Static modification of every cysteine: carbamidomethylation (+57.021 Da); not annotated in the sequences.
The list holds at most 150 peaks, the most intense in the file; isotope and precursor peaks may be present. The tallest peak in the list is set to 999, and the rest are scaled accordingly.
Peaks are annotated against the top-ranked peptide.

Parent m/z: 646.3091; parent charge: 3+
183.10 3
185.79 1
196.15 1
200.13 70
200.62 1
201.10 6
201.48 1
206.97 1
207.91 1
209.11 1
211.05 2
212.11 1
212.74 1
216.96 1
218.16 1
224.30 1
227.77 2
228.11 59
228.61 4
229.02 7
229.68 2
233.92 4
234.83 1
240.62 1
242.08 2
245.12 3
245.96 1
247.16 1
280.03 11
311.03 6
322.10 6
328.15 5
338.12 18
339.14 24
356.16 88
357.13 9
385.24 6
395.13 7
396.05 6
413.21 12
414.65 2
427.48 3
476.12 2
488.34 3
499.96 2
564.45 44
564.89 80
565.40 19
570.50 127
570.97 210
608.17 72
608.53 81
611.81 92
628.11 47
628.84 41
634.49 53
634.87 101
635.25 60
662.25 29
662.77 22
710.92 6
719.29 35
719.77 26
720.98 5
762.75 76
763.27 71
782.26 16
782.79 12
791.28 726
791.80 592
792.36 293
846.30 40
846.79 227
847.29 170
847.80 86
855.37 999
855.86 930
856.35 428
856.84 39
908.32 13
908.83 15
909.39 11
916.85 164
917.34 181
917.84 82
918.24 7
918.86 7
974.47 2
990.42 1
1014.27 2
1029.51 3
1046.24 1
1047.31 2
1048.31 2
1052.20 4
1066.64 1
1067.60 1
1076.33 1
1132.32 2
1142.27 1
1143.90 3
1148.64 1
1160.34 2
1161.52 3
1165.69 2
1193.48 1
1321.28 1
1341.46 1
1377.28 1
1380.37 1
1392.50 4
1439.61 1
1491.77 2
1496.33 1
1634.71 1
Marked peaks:
  662.25 y11++
  719.29 y12++
  762.75 y13++
  791.28 y14++
  855.37 y15++
  570.97 y15+++
  608.53 y16+++
  228.11 b2
  356.16 b3
  846.30 y15-H2O++
  339.14 b3-NH3
  200.13 a2
  357.13 b3 isotope
Peptide: NLQGSNGGYAWEDEIKR
Posterior probability: 90%
Mods: none | Calculated monoisotopic mass: 1935.9075 Da | Share of listed intensity explained: 36% | Bonds covered: 6 of 16 | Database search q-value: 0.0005

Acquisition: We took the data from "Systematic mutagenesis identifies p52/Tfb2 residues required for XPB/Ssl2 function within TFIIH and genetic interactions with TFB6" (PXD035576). organism=Saccharomyces cerevisiae. The sample: material: Rad3-protein A immunoprecipitate (TFIIH) from whole-cell extract; medium: CSM minus leucine; extract: IgG pull-down, TEV elution, trypsin digest. The digest was prepared with trypsin. MS instrument: Orbitrap Eclipse. Fragments were measured at unit resolution, so match them within 0.5 m/z.